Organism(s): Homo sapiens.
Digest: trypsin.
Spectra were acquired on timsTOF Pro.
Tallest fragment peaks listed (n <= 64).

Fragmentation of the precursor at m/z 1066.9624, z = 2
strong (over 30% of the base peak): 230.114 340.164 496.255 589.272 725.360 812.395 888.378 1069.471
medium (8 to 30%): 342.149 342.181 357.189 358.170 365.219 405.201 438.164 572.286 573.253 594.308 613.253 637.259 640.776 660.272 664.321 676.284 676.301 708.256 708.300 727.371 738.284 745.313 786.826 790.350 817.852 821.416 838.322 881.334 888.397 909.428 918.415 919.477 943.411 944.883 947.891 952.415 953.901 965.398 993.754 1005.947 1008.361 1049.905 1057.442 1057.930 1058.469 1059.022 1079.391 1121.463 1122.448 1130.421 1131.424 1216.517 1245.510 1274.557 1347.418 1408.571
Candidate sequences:
- NAAFGQSGGAGSDSNSPGNVQPN: 90%
Theoretical neutral mass: 2131.9155 Da
Error: -2.5 ppm
Matched intensity: 41%
Backbone bonds with an ion: 8 of 22
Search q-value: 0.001
Protein match: YTH domain-containing family protein 1 (YTHDF1, Q9BYJ9)
Location: 335-357
Neutral mass: 2131.910 Da
Specificity: one end was not made by the enzyme
Peak identities:
mz,ion
230.114,y2
358.170,y3
725.360,y7
812.395,y8
589.272,b6
676.301,b7
790.350,b9
918.415,b11
1408.571,b16
340.164,y3-H2O
1058.469,p-NH3^2+
342.181,int NVQ
496.255,int PGNVQ